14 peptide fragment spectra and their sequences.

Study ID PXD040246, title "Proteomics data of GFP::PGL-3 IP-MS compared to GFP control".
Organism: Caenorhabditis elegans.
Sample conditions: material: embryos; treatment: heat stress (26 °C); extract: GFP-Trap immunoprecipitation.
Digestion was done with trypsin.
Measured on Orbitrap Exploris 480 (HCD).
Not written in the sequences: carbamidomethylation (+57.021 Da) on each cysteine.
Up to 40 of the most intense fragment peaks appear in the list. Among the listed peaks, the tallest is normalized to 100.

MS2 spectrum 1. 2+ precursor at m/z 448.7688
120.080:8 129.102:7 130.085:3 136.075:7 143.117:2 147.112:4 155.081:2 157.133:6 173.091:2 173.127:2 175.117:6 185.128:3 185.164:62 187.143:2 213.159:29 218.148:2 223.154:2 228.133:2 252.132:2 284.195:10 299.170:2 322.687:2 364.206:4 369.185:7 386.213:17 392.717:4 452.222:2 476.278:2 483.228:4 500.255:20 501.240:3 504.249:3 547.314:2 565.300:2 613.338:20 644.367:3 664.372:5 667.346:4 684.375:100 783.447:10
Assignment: LVALNPNR [99%]
Monoisotopic mass: 895.5240 Da | Precursor mass error: -1.0 ppm | Species: Caenorhabditis elegans | Measured neutral mass: 895.523 Da
Assigned peaks:
int. AL-CO 157.13
y_1 175.12
int. AL 185.13
a_2 185.16
b_2 213.16
int. LN 228.13
b_3 284.20
int. ALN 299.17
y_3-NH3 369.19
y_3 386.21
y_4-NH3 483.23
y_4 500.26
y_5 613.34
y_6-NH3 667.35
y_6 684.38
y_7 783.45

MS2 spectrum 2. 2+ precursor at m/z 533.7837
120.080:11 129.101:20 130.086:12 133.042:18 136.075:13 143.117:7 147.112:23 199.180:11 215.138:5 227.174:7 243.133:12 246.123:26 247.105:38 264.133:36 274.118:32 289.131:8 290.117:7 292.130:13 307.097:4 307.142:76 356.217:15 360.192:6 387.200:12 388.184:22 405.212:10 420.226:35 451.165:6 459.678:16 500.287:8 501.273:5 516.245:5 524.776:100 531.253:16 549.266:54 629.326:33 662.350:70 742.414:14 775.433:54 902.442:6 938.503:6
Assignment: QYLLEICK [99%]
Monoisotopic mass: 1065.5529 Da | Precursor mass error: -0.0 ppm | Species: Caenorhabditis elegans | Measured neutral mass: 1065.553 Da
Assigned peaks:
y_1-H2O 129.10
y_1-NH3 130.09
Imm-C(cam) 133.04
Imm-Y 136.08
y_1 147.11
int. LL-CO 199.18
int. LE-CO 215.14
int. LL 227.17
int. LE 243.13
a_2 264.13
b_2-H2O 274.12
y_2-H2O 289.13
y_2-NH3 290.12
b_2 292.13
y_2 307.14
int. LLE 356.22
b_3-H2O 387.20
b_3-NH3 388.18
b_3 405.21
y_3 420.23
b_4-H2O 500.29
b_4-NH3 501.27
int. LEIC 516.25
precursor-H2O++ 524.78
y_4-H2O 531.25
y_4 549.27
b_5-H2O 629.33
y_5 662.35
b_6-H2O 742.41
y_6 775.43
b_7-H2O 902.44
y_7 938.50

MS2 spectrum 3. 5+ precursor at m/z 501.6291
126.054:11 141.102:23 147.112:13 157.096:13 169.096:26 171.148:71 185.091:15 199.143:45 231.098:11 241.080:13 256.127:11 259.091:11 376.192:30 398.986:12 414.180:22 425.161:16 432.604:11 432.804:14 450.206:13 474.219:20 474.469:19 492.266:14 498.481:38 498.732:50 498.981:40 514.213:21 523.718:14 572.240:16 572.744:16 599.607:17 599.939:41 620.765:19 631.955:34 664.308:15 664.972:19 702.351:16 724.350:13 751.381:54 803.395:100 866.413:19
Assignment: EESPAPPPGSHSDNHVDPSASHPR [90%]
Monoisotopic mass: 2503.1112 Da | Precursor mass error: -0.8 ppm | Species: Caenorhabditis elegans | Measured neutral mass: 2503.109 Da
Assigned peaks:
a_2 231.10
b_2-H2O 241.08
int. SPA 256.13
b_2 259.09
y_7++ 376.19
b_4-H2O 425.16
y_21^5 432.60
y_21^5 isotope 432.80
b_5 514.21
y_17+++ 599.61
y_18+++ 631.96
y_19+++ 664.31
y_7 751.38
y_8 866.41

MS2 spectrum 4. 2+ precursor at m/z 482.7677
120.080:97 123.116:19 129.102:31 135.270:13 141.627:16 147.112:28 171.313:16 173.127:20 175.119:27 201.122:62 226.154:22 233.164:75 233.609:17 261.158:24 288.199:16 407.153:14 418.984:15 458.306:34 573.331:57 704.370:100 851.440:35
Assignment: LFMDGLIR [99%]
Monoisotopic mass: 963.5212 Da | Precursor mass error: -0.3 ppm | Species: Caenorhabditis elegans | Measured neutral mass: 963.521 Da
Assigned peaks:
Imm-F 120.08
y_1 175.12
a_2 233.16
b_2 261.16
y_2 288.20
y_4 458.31
y_5 573.33
y_6 704.37
y_7 851.44

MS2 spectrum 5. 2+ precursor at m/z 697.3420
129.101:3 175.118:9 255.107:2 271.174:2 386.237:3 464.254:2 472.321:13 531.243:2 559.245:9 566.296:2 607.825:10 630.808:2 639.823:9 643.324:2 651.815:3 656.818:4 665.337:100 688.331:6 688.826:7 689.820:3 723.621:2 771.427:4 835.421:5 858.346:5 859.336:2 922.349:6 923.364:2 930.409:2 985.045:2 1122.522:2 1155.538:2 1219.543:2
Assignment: DRTADM[Oxidation]TDIALR [90%]
Monoisotopic mass: 1392.6667 Da | Precursor mass error: +1.9 ppm | Species: Caenorhabditis elegans | Measured neutral mass: 1392.669 Da
Assigned peaks:
y_1 175.12
b_2-NH3 255.11
y_2-NH3 271.17
y_4 472.32
b_5 559.25
y_11-CH4SO++ 607.83
y_11-H2O++ 630.81
y_11++ 639.82
precursor-CH4SO++ 665.34
precursor-H2O++ 688.33
precursor-NH3++ 688.83
y_7-CH4SO 771.43
y_7 835.42
b_8-CH4SO 858.35
b_8 922.35
y_10 1122.52
b_11 1219.54

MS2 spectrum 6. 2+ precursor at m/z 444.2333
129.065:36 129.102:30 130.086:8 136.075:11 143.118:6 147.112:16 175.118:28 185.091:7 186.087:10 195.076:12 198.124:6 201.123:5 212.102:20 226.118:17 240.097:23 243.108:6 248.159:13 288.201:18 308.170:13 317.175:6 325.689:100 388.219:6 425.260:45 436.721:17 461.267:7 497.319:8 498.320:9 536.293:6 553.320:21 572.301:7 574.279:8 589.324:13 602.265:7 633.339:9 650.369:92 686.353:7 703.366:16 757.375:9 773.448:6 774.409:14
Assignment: [Acetyl]-AANQNVTK [99%]
Monoisotopic mass: 886.4508 Da | Precursor mass error: +1.4 ppm | Species: Caenorhabditis elegans | Measured neutral mass: 886.452 Da
Assigned peaks:
y_1-H2O 129.10
y_1-NH3 130.09
y_1 147.11
b_2 185.09
y_2 248.16
y_4 461.27
y_5-NH3 572.30
y_5 589.32
y_6-NH3 686.35
y_6 703.37
y_7-NH3 757.38
y_7 774.41

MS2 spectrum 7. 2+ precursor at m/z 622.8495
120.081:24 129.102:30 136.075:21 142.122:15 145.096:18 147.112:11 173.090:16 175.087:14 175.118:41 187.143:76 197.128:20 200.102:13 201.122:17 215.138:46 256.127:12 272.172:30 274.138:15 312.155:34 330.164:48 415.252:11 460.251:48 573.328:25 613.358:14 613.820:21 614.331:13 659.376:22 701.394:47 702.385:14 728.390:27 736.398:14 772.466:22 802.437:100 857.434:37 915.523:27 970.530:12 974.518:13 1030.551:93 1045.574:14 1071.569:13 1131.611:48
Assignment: ITDITQIGIDR [90%]
Monoisotopic mass: 1243.6772 Da | Precursor mass error: +5.8 ppm | Species: Caenorhabditis elegans | Measured neutral mass: 1243.684 Da
Assigned peaks:
y_1 175.12
a_2 187.14
b_2-H2O 197.13
b_2 215.14
b_3-H2O 312.16
b_3 330.16
y_4 460.25
y_5 573.33
precursor-NH3++ 614.33
y_6 701.39
y_7 802.44
y_8 915.52
y_9 1030.55
y_10 1131.61

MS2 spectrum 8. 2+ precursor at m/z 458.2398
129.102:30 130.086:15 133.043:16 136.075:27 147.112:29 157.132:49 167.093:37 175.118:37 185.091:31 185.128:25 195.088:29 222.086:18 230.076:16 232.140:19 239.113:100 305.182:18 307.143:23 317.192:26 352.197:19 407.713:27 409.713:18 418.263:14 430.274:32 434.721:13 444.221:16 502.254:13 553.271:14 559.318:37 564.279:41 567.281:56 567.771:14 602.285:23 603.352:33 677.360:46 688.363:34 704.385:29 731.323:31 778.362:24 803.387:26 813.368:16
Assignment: THIGSLCK [98%]
Monoisotopic mass: 914.4644 Da | Precursor mass error: +0.7 ppm | Species: Caenorhabditis elegans | Measured neutral mass: 914.465 Da
Assigned peaks:
y_1-H2O 129.10
y_1-NH3 130.09
Imm-C(cam) 133.04
y_1 147.11
b_2 239.11
y_2 307.14
b_3 352.20
y_7++ 407.71
y_5 564.28
y_6 677.36

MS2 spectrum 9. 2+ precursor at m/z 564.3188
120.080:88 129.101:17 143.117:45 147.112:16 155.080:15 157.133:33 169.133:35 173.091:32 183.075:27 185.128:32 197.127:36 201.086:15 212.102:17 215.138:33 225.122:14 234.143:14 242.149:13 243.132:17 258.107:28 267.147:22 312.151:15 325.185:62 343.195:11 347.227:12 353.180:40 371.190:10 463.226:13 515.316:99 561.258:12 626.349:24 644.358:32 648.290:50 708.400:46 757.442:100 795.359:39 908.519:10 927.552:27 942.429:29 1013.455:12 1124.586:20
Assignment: EAGILEPALSK [99%]
Monoisotopic mass: 1126.6234 Da | Precursor mass error: -0.3 ppm | Species: Caenorhabditis elegans | Measured neutral mass: 1126.623 Da
Assigned peaks:
y_1-H2O 129.10
y_1 147.11
a_2 173.09
b_2-H2O 183.08
b_2 201.09
y_2 234.14
int. AGI 242.15
b_3 258.11
a_4 343.20
y_3 347.23
b_4-H2O 353.18
b_4 371.19
y_5 515.32
y_6-H2O 626.35
y_6 644.36
y_7 757.44
y_9 927.55

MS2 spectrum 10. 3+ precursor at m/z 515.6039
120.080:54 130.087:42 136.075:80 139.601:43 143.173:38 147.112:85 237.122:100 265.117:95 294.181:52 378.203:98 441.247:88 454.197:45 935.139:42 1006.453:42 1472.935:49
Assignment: TYIVQDGDVIFFK [90%]
Monoisotopic mass: 1543.7922 Da | Precursor mass error: -1.5 ppm | Species: Caenorhabditis elegans | Measured neutral mass: 1543.790 Da
Assigned peaks:
Imm-F 120.08
y_1-NH3 130.09
Imm-Y 136.08
y_1 147.11
a_2 237.12
b_2 265.12
y_2 294.18
b_3 378.20
y_3 441.25

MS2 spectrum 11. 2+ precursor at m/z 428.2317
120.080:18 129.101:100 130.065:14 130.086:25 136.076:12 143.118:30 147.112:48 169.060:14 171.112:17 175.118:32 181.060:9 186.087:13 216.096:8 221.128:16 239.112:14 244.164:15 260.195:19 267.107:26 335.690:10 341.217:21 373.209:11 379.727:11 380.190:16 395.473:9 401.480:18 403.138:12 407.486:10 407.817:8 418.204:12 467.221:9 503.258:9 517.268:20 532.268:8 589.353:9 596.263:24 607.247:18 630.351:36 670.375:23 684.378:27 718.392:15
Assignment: HEISELK [99%]
Monoisotopic mass: 854.4498 Da | Precursor mass error: -1.1 ppm | Species: Caenorhabditis elegans | Measured neutral mass: 854.449 Da
Assigned peaks:
y_1-H2O 129.10
y_1-NH3 130.09
y_1 147.11
a_2 239.11
y_2 260.20
b_2 267.11
b_3 380.19
b_4 467.22
y_5 589.35
b_5 596.26
y_6 718.39

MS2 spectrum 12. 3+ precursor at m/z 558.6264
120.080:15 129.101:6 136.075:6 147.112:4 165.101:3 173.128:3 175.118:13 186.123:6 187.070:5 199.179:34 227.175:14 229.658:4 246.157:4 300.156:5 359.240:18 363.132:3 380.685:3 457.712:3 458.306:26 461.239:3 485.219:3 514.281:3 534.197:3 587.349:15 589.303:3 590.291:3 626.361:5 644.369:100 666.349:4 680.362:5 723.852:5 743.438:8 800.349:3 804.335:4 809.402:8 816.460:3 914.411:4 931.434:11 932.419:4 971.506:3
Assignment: IISM[Oxidation]QNGGNVGEVLAR [99%]
Monoisotopic mass: 1672.8567 Da | Precursor mass error: +0.4 ppm | Species: Caenorhabditis elegans | Measured neutral mass: 1672.857 Da
Assigned peaks:
y_1 175.12
int. GE 187.07
a_2 199.18
b_2 227.18
y_4++ 229.66
y_2 246.16
y_3 359.24
int. SM[Oxidation]Q 363.13
y_4 458.31
b_4 461.24
y_5 587.35
b_5 589.30
y_6-H2O 626.36
y_6 644.37
y_7 743.44
b_8-NH3 800.35
b_9-NH3 914.41
b_9 931.43

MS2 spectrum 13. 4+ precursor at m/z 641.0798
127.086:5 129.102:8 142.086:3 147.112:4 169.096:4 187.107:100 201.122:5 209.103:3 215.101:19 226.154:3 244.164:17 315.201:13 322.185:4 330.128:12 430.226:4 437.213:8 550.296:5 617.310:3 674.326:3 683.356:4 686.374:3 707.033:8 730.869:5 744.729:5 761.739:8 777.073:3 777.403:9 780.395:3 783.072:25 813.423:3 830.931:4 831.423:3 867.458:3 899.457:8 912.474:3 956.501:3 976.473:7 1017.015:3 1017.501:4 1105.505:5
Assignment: DVDLAHIHTVINKEGQM[Oxidation]TIDAPK [99%]
Monoisotopic mass: 2560.2955 Da | Precursor mass error: -2.1 ppm | Species: Caenorhabditis elegans | Measured neutral mass: 2560.290 Da
Assigned peaks:
y_1-H2O 129.10
y_1 147.11
int. AP 169.10
a_2 187.11
int. TV 201.12
int. AH 209.10
b_2 215.10
y_2-H2O 226.15
y_2 244.16
y_3 315.20
int. LAH 322.19
b_3 330.13
y_4 430.23
int. DLAH 437.21
y_11++ 617.31
y_12++ 674.33
y_18+++ 683.36
y_19+++ 707.03
y_13++ 730.87
y_20+++ 744.73
y_14++ 780.40
y_21+++ 783.07
b_15-NH3++ 813.42
y_15++ 830.93
y_16-CH4SO++ 867.46
y_16++ 899.46
y_9-CH4SO 912.47
y_9 976.47
y_10 1105.51

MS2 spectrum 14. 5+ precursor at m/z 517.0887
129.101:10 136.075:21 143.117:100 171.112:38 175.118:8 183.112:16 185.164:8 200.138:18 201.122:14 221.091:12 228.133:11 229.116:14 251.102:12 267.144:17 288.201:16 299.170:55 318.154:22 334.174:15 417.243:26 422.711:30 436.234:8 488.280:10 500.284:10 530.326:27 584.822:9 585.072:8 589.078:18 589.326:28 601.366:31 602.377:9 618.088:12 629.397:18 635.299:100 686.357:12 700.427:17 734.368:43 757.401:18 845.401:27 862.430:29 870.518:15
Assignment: IDPNKHLEHVVEKDGIQVIELR [90%]
Monoisotopic mass: 2580.4024 Da | Precursor mass error: +1.8 ppm | Species: Caenorhabditis elegans | Measured neutral mass: 2580.407 Da
Assigned peaks:
y_1 175.12
a_2 201.12
b_2 229.12
y_2 288.20
y_3 417.24
y_4 530.33
y_5 629.40